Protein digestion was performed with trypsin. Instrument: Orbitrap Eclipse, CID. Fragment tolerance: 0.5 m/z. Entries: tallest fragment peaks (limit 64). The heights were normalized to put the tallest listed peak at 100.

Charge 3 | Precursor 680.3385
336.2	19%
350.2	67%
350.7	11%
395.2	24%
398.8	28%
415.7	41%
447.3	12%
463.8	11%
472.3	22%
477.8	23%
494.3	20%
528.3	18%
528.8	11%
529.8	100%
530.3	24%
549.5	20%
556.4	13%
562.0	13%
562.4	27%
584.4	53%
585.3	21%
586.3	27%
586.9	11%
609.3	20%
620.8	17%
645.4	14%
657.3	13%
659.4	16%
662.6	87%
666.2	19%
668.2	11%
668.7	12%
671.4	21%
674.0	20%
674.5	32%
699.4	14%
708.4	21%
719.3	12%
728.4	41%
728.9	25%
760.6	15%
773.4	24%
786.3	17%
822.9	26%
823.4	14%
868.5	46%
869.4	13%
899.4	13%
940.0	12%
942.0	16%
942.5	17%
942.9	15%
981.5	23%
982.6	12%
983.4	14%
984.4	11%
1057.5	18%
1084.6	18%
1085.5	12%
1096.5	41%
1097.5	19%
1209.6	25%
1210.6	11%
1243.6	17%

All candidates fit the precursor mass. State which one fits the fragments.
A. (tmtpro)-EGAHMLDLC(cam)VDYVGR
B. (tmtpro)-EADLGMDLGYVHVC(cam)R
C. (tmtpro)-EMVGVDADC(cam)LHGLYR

Result: A, (tmtpro)-EGAHMLDLC(cam)VDYVGR. Matched b and y ions stand at 16 for A, 1 for B and 2 for C.

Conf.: 0.98
Annotated peaks:
* 350.2 = b4^2
* 415.7 = b5^2
* 472.3 = b6^2
* 494.3 = y4
* 529.8 = b7^2
* 562.4 = b3
* 586.3 = b8^2
* 609.3 = y5
* 657.3 = b9-H2O^2
* 674.5 = precursor-H2O^3
* 699.4 = b4
* 708.4 = y6
* 773.4 = b11^2
* 868.5 = y7
* 869.4 = y7 M+1
* 981.5 = y8
* 982.6 = y8 M+1
* 1096.5 = y9
* 1097.5 = y9 M+1
* 1209.6 = y10
* 1210.6 = y10 M+1